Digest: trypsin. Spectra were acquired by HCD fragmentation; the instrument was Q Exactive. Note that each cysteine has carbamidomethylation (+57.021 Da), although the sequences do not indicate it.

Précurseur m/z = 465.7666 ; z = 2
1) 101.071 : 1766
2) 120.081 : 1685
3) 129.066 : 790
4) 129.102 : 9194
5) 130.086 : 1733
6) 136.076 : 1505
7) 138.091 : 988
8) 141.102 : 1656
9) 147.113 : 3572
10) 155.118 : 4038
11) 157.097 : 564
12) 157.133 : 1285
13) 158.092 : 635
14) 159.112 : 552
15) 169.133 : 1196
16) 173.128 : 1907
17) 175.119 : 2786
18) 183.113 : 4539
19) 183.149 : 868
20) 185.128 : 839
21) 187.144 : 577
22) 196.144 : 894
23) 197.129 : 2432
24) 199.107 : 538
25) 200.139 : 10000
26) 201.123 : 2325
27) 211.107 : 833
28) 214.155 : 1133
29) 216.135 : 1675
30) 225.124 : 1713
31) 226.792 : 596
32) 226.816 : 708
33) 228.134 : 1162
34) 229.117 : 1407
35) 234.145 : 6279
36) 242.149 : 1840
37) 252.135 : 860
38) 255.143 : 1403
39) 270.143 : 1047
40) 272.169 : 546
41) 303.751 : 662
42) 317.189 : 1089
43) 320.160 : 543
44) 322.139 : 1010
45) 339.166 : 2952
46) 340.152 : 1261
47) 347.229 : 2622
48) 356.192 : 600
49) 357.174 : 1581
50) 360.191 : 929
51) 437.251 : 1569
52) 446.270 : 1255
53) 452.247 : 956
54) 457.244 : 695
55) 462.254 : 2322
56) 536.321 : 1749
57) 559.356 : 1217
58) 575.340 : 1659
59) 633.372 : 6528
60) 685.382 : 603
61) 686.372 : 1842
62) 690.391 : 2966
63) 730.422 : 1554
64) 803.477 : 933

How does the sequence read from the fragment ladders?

Precursor neutral mass is 929.519 Da (m/z 465.7666, charge state 2+).

Here is the y series, read from the C-terminus and starting from water plus a proton (19.018):
y1 147.113: +128.095 = K
y2 234.145: +87.032 = S
y3 347.229: +113.084 = L/I
y4 462.254: +115.025 = D
y5 575.340: +113.086 = L/I
Subtract the last y ion from the whole peptide (MH+): 355.19 = an unread stretch

The b series is read from the N-terminus and starts from a proton (1.007):
b2 228.134: +227.127 = a gap that may be A + R, or L/I + N, or Q + V (this step gives no order)
b3 356.192: +128.058 = Q

These singly charged ions give only part of the sequence: <gap 227.127>QLDLSK. Mass does not tell L from I, so L stands for either.

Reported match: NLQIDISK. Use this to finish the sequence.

The gap of 227.127 is NL, calculated 227.127.
Calculated mass 929.518 Da; observed 929.519 Da.

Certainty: 99%
Marked peaks:
- y1+ +K, 147.113
- y2+ +S, 234.145
- y3+ +I, 347.229
- y4+ +D, 462.254
- y5+ +I, 575.340
- b2+ +NL, 228.134
- b3+ +Q, 356.192
- y1-H2O+, 129.102
- y1-NH3+, 130.086
- y2-H2O+, 216.135
- y6-H2O+, 685.382
- y6-NH3+, 686.372
- b2-NH3+, 211.107
- b3-NH3+, 339.166
- b4-NH3+, 452.247
- a2+, 200.139
- int. QID, 357.174
- Imm-Q, 101.071